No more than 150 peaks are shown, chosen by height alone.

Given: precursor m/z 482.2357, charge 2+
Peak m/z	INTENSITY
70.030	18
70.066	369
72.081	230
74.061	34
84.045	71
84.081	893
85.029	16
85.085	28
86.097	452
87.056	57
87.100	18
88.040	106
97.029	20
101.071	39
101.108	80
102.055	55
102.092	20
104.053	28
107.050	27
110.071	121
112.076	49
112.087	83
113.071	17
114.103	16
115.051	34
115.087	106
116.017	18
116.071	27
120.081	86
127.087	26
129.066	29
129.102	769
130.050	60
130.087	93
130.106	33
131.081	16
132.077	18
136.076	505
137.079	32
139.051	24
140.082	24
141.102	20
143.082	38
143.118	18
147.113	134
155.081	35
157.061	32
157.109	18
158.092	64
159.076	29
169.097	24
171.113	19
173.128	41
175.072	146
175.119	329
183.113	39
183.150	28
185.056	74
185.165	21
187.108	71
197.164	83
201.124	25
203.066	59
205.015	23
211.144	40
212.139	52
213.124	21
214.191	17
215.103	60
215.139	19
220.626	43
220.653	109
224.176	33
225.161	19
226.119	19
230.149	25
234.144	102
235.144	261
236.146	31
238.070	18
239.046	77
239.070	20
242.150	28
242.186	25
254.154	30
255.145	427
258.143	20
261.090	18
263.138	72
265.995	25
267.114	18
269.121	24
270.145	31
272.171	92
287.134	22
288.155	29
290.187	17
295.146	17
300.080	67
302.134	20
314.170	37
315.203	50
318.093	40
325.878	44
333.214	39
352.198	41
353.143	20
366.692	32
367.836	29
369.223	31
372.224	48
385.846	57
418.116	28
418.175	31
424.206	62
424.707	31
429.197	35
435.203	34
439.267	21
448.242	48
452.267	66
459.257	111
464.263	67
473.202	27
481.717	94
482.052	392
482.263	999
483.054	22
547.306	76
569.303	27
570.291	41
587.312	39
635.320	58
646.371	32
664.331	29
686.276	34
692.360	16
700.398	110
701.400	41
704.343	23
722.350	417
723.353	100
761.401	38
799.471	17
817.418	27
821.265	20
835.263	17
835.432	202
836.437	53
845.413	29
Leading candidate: DSDVVDVSK [90%]
Mods: none | Molecular formula: C39H66N10O18 | Theoretical neutral mass: 962.4557 Da | Precursor error: +1.2 ppm | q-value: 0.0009 | Observed mass: 962.457 Da | Stretches of unproven order: D1-S2
Peak labels:
  147.11 y1
  234.14 y2
  333.21 y3
  448.24 y4
  547.31 y5
  646.37 y6
  761.40 y7
  203.07 b2
  318.09 b3
  129.10 y1-H2O
  130.09 y1-NH3
  315.20 y3-H2O
  185.06 b2-H2O
  300.08 b3-H2O
  88.04 a1
  175.07 a2
  72.08 immonium V
  84.08 immonium K-NH3
  101.11 immonium K
  85.09 immonium K-NH3 iso1
  130.11 y1-H2O iso1

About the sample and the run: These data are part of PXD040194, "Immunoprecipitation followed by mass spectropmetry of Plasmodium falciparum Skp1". Derived from Plasmodium falciparum 3D7. Digestion of the proteins employed trypsin. Setup: Q Exactive HF, HCD.